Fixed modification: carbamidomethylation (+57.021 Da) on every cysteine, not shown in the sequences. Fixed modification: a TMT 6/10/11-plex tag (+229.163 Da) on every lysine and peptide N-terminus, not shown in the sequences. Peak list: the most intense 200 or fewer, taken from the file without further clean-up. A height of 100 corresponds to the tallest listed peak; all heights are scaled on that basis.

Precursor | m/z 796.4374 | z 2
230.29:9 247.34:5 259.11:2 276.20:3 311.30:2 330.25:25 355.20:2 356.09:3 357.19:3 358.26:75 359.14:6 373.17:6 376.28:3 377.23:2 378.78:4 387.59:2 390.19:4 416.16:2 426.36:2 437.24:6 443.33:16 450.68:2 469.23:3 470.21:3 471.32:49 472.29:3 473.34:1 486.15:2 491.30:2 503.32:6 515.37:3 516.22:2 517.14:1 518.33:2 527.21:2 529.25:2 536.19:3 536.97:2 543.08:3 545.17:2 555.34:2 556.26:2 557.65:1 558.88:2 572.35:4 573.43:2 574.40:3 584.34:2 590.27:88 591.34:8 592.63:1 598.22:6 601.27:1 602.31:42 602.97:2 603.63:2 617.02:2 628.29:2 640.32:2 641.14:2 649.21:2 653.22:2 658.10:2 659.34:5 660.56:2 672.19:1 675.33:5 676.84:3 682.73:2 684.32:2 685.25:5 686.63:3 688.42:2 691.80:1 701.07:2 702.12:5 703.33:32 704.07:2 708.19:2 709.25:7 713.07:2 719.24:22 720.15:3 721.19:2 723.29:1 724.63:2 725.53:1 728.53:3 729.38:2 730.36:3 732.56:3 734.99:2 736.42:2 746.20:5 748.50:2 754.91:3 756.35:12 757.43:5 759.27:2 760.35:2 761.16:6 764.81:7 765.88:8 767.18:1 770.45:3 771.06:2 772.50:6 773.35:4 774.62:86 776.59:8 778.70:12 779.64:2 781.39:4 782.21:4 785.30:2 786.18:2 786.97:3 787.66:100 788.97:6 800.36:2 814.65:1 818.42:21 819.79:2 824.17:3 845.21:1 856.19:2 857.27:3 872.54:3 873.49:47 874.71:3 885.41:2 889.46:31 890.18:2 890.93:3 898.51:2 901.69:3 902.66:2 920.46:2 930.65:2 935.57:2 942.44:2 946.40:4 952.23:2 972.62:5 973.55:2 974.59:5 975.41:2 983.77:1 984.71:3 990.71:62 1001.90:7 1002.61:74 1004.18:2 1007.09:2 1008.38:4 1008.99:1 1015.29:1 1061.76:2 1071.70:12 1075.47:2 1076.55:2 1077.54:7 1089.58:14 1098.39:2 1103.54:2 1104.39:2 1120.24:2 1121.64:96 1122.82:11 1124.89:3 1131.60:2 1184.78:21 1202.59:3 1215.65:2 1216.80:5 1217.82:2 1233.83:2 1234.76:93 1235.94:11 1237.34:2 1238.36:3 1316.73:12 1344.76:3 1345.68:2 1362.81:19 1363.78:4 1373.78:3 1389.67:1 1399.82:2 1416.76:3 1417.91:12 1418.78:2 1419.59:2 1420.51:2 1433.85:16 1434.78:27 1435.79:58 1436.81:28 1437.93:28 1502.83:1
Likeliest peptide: QIMTAVESLNTR 99%
Calculated monoisotopic mass: 1590.8602 Da | Mass error: +0.0 ppm | Backbone bonds with an ion: 11 of 11 | Species: Paratrimastix pyriformis | Observed mass: 1590.860 Da | Residues the ladder does not order: none
Peak identities: 276.20 is y2 +TR, 390.19 is y3 +N, 503.32 is y4 +L, 590.27 is y5 +S, 719.24 is y6 +E, 818.42 is y7 +V, 889.46 is y8 +A, 990.71 is y9 +T, 1121.64 is y10 +M, 1234.76 is y11 +I, 358.26 is b1 +Q, 471.32 is b2 +I, 602.31 is b3 +M, 703.33 is b4 +T, 774.62 is b5 +A, 873.49 is b6 +V, 1002.61 is b7 +E, 1089.58 is b8 +S, 1202.59 is b9 +L, 1316.73 is b10 +N, 1417.91 is b11 +T, 373.17 is y3-NH3, 572.35 is y5-H2O, 1103.54 is y10-H2O, 584.34 is b3-H2O, 756.35 is b5-H2O, 1071.70 is b8-H2O, 1184.78 is b9-H2O, 1399.82 is b11-H2O, 330.25 is a1, 443.33 is a2, 574.40 is a3, 675.33 is a4, 787.66 is precursor-H2O^2, 359.14 is b1 iso1, 472.29 is b2 iso1, 591.34 is y5 iso1, 720.15 is y6 iso1, 1104.39 is y10-H2O iso1, 1122.82 is y10 iso1, 1235.94 is y11 iso1, 1418.78 is b11 iso1

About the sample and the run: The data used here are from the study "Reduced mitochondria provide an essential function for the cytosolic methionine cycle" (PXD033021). This one is from Paratrimastix pyriformis. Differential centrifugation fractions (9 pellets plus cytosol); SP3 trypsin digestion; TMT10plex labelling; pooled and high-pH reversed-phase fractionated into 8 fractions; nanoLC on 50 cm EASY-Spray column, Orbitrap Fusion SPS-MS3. The sample: material: cells; tmt channels: differential centrifugation subcellular fractions (LOPIT). Protease for the digest: trypsin. Spectra were recorded on Orbitrap Fusion using CID fragmentation. The fragment scans are low resolution (about ±0.5 m/z).